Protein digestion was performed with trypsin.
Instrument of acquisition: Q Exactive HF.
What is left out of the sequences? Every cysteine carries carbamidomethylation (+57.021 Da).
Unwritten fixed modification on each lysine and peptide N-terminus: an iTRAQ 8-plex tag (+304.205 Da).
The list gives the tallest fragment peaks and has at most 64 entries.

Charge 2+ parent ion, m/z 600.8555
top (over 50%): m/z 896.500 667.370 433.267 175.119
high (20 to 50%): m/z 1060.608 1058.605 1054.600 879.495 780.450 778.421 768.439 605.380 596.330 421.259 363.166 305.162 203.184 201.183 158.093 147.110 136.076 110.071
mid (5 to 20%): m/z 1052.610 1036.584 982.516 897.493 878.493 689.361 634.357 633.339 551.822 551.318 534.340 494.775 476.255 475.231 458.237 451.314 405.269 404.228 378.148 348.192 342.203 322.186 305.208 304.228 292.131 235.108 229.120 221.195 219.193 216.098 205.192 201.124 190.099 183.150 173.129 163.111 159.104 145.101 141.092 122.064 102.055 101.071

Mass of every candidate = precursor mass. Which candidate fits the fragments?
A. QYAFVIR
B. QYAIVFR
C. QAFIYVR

QYAIVFR, listed as B. Totals of matched b and y ions: 7 for A, 10 for B and 3 for C.

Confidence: confident, 99%
What each peak is: immonium Q 101.071, immonium Y 136.076, y1-NH3 158.093, y1 175.119, y2-NH3 305.162, y2 322.186, int. YAI 348.192, y3-NH3 404.228, a1 405.269, y3 421.259, b1 433.267, y4 534.340, b2 596.330, y5 605.380, b3 667.370, y6 768.439, b4 780.450